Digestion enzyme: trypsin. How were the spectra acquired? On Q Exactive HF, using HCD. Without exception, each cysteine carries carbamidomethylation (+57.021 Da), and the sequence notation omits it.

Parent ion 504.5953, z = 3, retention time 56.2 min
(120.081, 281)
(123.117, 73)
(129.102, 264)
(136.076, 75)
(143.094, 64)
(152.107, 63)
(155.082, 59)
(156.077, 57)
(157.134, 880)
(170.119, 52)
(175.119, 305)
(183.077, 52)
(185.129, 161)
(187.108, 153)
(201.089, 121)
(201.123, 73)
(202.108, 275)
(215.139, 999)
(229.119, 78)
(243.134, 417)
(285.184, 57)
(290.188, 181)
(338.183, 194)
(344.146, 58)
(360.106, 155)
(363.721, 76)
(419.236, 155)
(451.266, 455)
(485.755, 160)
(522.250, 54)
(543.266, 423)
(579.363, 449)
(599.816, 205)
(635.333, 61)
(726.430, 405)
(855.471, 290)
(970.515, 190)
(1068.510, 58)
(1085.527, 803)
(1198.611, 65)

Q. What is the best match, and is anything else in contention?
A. {"LEAIDDEFKLYR": "99%"}

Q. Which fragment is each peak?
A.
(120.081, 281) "imm F"
(123.117, 73) "?"
(129.102, 264) "?"
(136.076, 75) "imm Y"
(143.094, 64) "?"
(152.107, 63) "?"
(155.082, 59) "?"
(156.077, 57) "?"
(157.134, 880) "internal AI-CO"
(170.119, 52) "?"
(175.119, 305) "y1"
(183.077, 52) "internal EA-H2O"
(185.129, 161) "internal AI"
(187.108, 153) "?"
(201.089, 121) "internal EA"
(201.123, 73) "internal ID-CO"
(202.108, 275) "?"
(215.139, 999) "a2"
(229.119, 78) "internal ID"
(243.134, 417) "b2"
(285.184, 57) "?"
(290.188, 181) "y4 2+"
(338.183, 194) "y2"
(344.146, 58) "internal IDD"
(360.106, 155) "internal DDE"
(363.721, 76) "y5 2+"
(419.236, 155) "y6-H2O 2+"
(451.266, 455) "y3"
(485.755, 160) "y7 2+"
(522.250, 54) "b9-H2O 2+"
(543.266, 423) "y8 2+"
(579.363, 449) "y4"
(599.816, 205) "y9 2+"
(635.333, 61) "y10 2+"
(726.430, 405) "y5"
(855.471, 290) "y6"
(970.515, 190) "y7"
(1068.510, 58) "y8-NH3"
(1085.527, 803) "y8"
(1198.611, 65) "y9"

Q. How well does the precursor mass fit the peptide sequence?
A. By calculation the m/z is 504.5962, which means an error of -1.8 ppm.